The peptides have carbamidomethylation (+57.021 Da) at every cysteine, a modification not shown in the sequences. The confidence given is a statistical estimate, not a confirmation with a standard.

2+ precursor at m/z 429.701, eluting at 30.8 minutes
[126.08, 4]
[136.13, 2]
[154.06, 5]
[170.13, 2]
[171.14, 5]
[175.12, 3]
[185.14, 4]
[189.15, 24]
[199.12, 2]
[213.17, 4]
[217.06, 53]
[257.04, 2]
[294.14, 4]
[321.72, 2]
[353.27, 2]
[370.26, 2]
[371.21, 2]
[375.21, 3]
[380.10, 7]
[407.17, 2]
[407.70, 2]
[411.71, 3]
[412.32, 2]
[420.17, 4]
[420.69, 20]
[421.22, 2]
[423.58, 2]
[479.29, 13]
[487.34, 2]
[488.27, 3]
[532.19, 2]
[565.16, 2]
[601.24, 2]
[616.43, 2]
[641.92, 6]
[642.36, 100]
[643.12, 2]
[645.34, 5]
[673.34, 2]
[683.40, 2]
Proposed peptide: SEYGQFK, strong
PTMs: none
Explained intensity: 72%
Bonds covered: 3 of 6
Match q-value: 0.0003
From protein: Uncharacterized protein (AB1Y20_015623, A0AB34K125)
Organism: Prymnesium parvum
Observed mass: 857.387 Da
Order not fixed by the main ion series: S1-E2, G4-Q5, F6-K7
Peak labels: 189.15 (a2) | 217.06 (b2) | 294.14 (y2) | 380.10 (b3) | 420.69 (prec-H2O^2+) | 479.29 (y4) | 565.16 (b5) | 642.36 (y5)

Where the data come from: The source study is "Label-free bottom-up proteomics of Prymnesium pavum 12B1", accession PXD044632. Sample species: Prymnesium parvum. Recorded for this sample: strain: 12B1; material: lyophilized cell pellet; extract: tryptic peptides (urea/SDS lysate). Proteins were subjected to digestion with trypsin. The spectra come from Orbitrap Fusion, and fragmentation was by CID. Expect fragment mass errors of up to 0.5 m/z.